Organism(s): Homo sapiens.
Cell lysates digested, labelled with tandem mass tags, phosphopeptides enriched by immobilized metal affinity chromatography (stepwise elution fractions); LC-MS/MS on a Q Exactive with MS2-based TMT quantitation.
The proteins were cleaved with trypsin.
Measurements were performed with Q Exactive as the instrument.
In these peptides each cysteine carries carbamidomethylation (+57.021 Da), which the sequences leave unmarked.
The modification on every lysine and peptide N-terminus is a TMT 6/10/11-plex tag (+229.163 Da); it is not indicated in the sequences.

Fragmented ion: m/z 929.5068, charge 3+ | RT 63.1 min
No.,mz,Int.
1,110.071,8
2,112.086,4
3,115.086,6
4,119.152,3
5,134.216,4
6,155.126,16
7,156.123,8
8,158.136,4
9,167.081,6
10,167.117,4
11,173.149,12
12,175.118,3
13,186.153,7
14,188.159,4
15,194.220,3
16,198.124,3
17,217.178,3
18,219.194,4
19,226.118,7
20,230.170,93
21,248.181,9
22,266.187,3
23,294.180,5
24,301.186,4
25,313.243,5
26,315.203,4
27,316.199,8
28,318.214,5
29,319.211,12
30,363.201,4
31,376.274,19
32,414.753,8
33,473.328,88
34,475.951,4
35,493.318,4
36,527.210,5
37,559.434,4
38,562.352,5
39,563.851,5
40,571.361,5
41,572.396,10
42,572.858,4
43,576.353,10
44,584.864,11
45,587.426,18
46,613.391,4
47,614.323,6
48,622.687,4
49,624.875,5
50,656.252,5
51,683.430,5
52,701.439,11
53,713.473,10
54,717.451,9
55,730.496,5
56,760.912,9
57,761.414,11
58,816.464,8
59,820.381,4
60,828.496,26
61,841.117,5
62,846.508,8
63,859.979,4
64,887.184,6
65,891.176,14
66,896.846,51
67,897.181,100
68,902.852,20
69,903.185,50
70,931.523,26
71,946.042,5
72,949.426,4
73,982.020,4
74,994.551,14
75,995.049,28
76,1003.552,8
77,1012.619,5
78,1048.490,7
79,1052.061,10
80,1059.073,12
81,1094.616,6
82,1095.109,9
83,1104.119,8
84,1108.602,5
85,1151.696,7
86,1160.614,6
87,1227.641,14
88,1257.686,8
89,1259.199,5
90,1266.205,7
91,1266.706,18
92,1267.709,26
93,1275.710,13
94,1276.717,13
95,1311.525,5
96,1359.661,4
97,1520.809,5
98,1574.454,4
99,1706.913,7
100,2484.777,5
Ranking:
* KGS(ph)DALRPPVPQGEDEVPK | 0.99
Elemental formula: C111[13C]12H204N28[15N]3O39P | Monoisotopic mass: 2785.4984 Da | Precursor error: +0.1 ppm | Cleavages seen: 8 of 18 | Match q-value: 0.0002 | Source protein: EH domain-binding protein 1-like protein 1 (EHBP1L1, Q8N3D4) | Organism: Homo sapiens | Residues whose order the peaks leave open: G2-R7, P8-V10, P11-E14
Annotation: R-17 immonium 112.086, cleaved tag 230.170, internal PPV 294.180, y1 376.274, b4-98^2 414.753, y2 473.328, internal PQGED 527.210, a1 559.434, y3 572.396, b7-98^2 584.864, b1 587.426, y9^2 614.323, internal PQGEDE 656.252, y4-18 683.430, y4 701.439, b3-98 713.473, y12^2 760.912, y12^2 iso1 761.414, y5 816.464, b4-98 828.496, precursor-98^3 896.846, precursor-98^3 iso1 897.181, b15-98^2 994.551, b15-98^2 iso1 995.049, b6-98 1012.619, b16-98^2 1059.073, b17-98^2 1108.602, y9 1227.641, b7 1266.706, b7 iso1 1267.709, y12 1520.809